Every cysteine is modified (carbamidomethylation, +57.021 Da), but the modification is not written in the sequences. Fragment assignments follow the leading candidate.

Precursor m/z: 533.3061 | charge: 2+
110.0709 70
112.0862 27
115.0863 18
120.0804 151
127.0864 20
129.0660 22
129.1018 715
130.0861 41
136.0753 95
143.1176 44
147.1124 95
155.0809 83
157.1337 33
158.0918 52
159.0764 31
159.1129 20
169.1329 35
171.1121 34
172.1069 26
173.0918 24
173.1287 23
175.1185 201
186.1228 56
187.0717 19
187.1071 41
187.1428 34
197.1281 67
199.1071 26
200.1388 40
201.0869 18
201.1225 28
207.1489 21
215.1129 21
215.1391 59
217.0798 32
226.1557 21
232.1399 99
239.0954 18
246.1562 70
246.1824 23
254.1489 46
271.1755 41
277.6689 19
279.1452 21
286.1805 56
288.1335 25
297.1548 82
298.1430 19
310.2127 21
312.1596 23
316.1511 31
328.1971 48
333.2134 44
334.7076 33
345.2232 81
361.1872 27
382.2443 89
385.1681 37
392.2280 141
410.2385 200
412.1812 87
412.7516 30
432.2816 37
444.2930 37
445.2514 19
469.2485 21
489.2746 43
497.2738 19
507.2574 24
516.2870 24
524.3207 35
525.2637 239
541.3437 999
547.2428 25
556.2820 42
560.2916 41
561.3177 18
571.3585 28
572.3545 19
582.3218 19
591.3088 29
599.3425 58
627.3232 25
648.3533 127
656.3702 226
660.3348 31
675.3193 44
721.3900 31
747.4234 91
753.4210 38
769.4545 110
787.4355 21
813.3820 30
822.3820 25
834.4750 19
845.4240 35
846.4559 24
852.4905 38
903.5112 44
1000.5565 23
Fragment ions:
ion	m/z
y1 +R	175.12
y2 +G	232.14
y3 +I	345.22
y4 +V	444.29
y5 +P	541.34
y5^2	271.18
y6 +D	656.37
y7 +L	769.45
b3 +(pyro)-QGK	297.15
b4 +L	410.24
b5 +D	525.26
b7 +PV	721.39
b8 +I	834.48
y1-17	158.09
y2-17	215.11
y3-17	328.20
y5-17	524.32
b3-18	279.15
b4-18	392.23
b5-18	507.26
a4	382.24
a5	497.27
internal IG-28	143.12
internal PV-28	169.13
internal IG	171.11
internal GK	186.12
internal PV	197.13
internal PVI	310.21
imm R-17	112.09
Peptide matches:
- (pyro)-QGKLDPVIGR	very high, 99%
Elemental formula: C47H80N14O14; Precursor mass error: -0.2 ppm; Explained intensity: 48%; Bonds covered: 7 of 9; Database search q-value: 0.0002
Probably mixed in: RAEAQAEGLDAQWR [z=3] - b5 556.28, y4 560.29, b6 627.32, y5 675.32, b8 813.38, y7 845.42

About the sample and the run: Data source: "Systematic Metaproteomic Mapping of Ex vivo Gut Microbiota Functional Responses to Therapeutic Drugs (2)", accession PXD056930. The sample: organism: human gut metagenome; material: feces (ex vivo cultured gut microbiota). The protease used was trypsin. Fragmentation: HCD; instrument: Orbitrap Exploris 480.